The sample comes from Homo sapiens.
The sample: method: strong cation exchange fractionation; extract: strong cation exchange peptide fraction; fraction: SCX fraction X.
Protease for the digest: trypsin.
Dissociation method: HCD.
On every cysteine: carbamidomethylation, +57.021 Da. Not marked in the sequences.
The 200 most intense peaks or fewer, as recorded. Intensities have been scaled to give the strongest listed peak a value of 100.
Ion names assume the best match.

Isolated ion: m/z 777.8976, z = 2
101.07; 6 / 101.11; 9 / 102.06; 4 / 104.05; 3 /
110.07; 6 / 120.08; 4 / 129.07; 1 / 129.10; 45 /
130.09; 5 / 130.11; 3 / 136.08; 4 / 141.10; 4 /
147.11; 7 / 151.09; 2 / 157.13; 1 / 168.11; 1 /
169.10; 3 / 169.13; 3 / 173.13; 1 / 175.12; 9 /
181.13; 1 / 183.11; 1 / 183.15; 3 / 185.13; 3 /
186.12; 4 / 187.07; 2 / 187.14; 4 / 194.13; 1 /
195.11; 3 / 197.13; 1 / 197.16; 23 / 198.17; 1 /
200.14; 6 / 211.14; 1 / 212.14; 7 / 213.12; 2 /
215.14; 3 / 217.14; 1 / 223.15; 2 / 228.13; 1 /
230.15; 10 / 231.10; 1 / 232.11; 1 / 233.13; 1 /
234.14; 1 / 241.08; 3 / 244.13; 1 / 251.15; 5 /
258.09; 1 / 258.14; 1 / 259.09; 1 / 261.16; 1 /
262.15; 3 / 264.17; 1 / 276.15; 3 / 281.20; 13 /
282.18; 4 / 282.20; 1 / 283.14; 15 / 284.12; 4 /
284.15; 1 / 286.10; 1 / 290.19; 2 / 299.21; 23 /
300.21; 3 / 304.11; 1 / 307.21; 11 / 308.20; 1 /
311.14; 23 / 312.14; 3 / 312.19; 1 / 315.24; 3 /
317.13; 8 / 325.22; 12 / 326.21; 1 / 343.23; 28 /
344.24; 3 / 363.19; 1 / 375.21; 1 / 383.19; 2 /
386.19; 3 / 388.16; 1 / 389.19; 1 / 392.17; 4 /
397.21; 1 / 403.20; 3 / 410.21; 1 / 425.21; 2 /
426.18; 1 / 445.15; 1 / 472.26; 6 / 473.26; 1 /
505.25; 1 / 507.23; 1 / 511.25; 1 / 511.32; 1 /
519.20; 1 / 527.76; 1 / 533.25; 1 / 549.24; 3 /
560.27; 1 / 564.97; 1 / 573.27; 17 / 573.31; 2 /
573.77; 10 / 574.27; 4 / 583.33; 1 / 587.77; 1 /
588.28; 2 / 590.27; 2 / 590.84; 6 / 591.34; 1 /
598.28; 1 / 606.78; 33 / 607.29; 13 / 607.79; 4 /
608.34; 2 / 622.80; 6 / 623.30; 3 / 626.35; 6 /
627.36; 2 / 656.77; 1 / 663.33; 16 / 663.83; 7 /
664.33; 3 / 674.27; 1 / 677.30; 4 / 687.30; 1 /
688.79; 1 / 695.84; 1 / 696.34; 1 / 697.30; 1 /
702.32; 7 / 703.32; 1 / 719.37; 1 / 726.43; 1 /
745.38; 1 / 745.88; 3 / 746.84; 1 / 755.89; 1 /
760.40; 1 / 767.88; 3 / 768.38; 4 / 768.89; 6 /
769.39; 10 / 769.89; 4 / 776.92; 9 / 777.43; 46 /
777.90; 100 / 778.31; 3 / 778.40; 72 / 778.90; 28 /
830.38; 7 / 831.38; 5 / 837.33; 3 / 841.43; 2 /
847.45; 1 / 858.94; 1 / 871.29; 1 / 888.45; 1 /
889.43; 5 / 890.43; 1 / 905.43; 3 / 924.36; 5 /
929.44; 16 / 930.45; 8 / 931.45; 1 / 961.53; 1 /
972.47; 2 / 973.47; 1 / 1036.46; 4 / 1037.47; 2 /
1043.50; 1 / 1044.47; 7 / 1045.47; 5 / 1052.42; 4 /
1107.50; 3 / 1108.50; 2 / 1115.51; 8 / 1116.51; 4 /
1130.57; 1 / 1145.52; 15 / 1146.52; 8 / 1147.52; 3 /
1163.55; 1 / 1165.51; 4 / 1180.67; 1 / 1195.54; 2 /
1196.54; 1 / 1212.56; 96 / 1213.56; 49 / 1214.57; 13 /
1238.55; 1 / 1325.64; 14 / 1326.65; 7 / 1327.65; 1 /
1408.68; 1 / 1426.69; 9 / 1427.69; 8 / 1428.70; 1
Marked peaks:
y1 175.12
y2 262.15
y3 425.21
y4 588.28
y5 702.32
y6 830.38
y7 929.44
y8 1044.47
y9 1115.51
y10 1212.56
y10²⁺ 606.78
y11 1325.64
y11²⁺ 663.33
y12 1426.69
b2 230.15
b3 343.23
b5 511.32
b6 626.35
b10 1130.57
y10-NH3 1195.54
y12-H2O 1408.68
b2-H2O 212.14
b2-NH3 213.12
b3-H2O 325.22
b3-NH3 326.21
b6-H2O 608.34
a1 101.11
a3 315.24
prec-H2O²⁺ 768.89
prec-NH3²⁺ 769.39
prec²⁺ 777.90
int PA-CO 141.10
int PA 169.10
int LP-CO 183.15
int AD 187.07
int TL-CO 187.14
int TL-H2O 197.13
int VQ-CO 200.14
int LP 211.14
int TL 215.14
int VQ 228.13
int LPA 282.18
int PAD 284.12
int TLP 312.19
int PADV 383.19
int LPAD 397.21
int PADVQ 511.25
Imm-Q 101.07
Imm-Y 136.08
b3+i 344.24
y10²⁺+i 607.29
y10²⁺+2i 607.79
b6+i 627.36
y11²⁺+i 663.83
y11²⁺+2i 664.33
y5+i 703.32
prec-NH3²⁺+i 769.89
prec²⁺+i 778.40
prec²⁺+2i 778.90
y6+i 831.38
y7+i 930.45
y7+2i 931.45
y8+i 1045.47
y9+i 1116.51
y10-NH3+i 1196.54
y10+i 1213.56
y10+2i 1214.57
y11+i 1326.65
y11+2i 1327.65
y12+i 1427.69
y12+2i 1428.70
Likeliest peptide: KTLPADVQNYYSR
P(correct): 99%
Mods: none
Formula: C69H107N19O22
Monoisotopic mass: 1553.7838 Da
Error: -2.0 ppm
Matched intensity: 59%
Protein match: Protein SCAF11 (SCAF11, Q99590)
Position in protein: 1152-1164
Species: Homo sapiens
Stretches of unproven order: none